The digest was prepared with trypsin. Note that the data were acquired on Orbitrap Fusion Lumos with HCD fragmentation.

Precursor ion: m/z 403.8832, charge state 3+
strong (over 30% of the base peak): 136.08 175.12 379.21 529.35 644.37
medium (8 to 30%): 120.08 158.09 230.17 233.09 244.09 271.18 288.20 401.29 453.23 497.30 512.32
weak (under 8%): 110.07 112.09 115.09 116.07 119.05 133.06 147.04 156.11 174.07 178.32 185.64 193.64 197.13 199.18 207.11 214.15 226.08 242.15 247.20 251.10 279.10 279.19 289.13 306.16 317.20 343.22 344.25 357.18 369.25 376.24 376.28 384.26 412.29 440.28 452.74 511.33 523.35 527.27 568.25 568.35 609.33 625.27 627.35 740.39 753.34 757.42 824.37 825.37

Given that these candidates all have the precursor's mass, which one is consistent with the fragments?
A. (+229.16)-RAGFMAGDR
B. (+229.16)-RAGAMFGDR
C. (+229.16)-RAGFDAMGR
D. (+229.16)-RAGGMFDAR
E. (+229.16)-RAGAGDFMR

The peptide is (+229.16)-RAGAGDFMR (E).

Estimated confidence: near certain, 99%
Marked peaks:
immonium R-NH3	112.09
immonium F	120.08
y1-NH3	158.09
y1	175.12
b1++	193.64
tag ion	230.17
internal-AGD	244.09
y2-NH3	289.13
y2	306.16
b6++	379.21
b2-NH3	440.28
b7++	452.74
y3	453.23
b3-NH3	497.30
y4	568.25
b4-NH3	568.35
y5	625.27
b6-NH3	740.39
y7	753.34
b6	757.42
y8	824.37